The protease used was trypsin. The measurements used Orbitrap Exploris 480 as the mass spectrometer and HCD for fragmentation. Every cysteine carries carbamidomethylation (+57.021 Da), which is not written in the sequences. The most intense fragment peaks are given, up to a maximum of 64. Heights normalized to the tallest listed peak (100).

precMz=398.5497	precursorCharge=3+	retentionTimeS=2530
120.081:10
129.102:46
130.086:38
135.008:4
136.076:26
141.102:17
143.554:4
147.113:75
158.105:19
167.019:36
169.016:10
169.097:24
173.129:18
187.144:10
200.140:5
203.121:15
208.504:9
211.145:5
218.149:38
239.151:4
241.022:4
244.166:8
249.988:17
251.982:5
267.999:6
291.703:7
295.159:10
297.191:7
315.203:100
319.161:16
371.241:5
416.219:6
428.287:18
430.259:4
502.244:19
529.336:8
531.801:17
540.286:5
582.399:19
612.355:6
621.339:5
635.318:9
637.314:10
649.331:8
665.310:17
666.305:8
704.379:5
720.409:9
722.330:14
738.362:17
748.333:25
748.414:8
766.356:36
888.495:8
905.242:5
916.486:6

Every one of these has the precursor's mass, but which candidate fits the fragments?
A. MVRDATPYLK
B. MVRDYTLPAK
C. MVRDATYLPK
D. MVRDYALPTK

MVRDYTLPAK, candidate B. b and y ions that find a matching peak: 3 for A, 10 for B, 4 for C and 5 for D.

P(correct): 0.99
Interpreted peaks:
| m/z | ion |
|---|---|
| 147.113 | y1 |
| 218.149 | y2 |
| 315.203 | y3 |
| 158.105 | y3^2+ |
| 428.287 | y4 |
| 529.336 | y5 |
| 531.801 | y9^2+ |
| 502.244 | b4 |
| 665.310 | b5 |
| 766.356 | b6 |
| 129.102 | y1-H2O |
| 130.086 | y1-NH3 |
| 200.140 | y2-H2O |
| 297.191 | y3-H2O |
| 203.121 | a2 |
| 637.314 | a5 |
| 738.362 | a6 |
| 141.102 | PA-CO internal |
| 169.097 | PA internal |
| 211.145 | LP internal |
| 136.076 | imm Y |